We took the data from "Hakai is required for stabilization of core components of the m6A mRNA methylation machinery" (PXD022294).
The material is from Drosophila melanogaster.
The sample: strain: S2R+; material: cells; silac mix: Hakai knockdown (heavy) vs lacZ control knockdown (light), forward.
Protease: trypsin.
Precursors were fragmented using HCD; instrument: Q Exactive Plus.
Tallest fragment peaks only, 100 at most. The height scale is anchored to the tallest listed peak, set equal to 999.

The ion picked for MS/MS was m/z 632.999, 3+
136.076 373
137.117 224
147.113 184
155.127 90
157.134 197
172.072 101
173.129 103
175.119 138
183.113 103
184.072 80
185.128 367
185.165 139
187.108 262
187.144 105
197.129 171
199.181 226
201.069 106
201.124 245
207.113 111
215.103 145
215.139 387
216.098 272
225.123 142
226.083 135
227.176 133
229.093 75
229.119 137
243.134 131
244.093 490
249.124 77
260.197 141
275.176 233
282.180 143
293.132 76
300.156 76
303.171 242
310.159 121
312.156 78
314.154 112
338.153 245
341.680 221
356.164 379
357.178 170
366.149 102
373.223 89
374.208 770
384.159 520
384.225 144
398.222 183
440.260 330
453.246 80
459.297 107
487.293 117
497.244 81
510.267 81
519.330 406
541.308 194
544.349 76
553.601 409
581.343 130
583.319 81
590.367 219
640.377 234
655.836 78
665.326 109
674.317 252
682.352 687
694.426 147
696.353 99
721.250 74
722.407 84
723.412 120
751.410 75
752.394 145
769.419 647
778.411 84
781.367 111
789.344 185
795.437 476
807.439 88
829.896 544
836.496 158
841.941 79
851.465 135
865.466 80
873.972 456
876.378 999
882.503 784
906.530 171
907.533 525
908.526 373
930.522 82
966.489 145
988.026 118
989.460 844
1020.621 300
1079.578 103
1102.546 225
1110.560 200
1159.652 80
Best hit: DVKPQNLLISDC[+125.0477]GELK
Conf.: 0.99
Calculated monoisotopic mass: 1895.9663 Da
Matched intensity: 26%
Order not fixed by the main ion series: D1-V2, K3-N6, C12-E14
Explained peaks: 147.113 y1; 187.108 a2; 215.103 b2; 260.197 y2; 300.156 int. GEL; 341.680 b6^2; 398.222 b7^2; 453.246 int. PQNL; 665.326 b6-17; 674.317 y5; 682.352 b6; 778.411 b7-17; 789.344 y6; 795.437 b7; 841.941 y14^2; 876.378 y7; 908.526 b8; 989.460 y8; 1102.546 y9
Looks chimeric with: GGGGGGSQDLPMRPVDFSNLAPFKK/4 at m/z 633.82, with 172.072 b3; 229.093 b4; 519.330 y4; 590.367 y5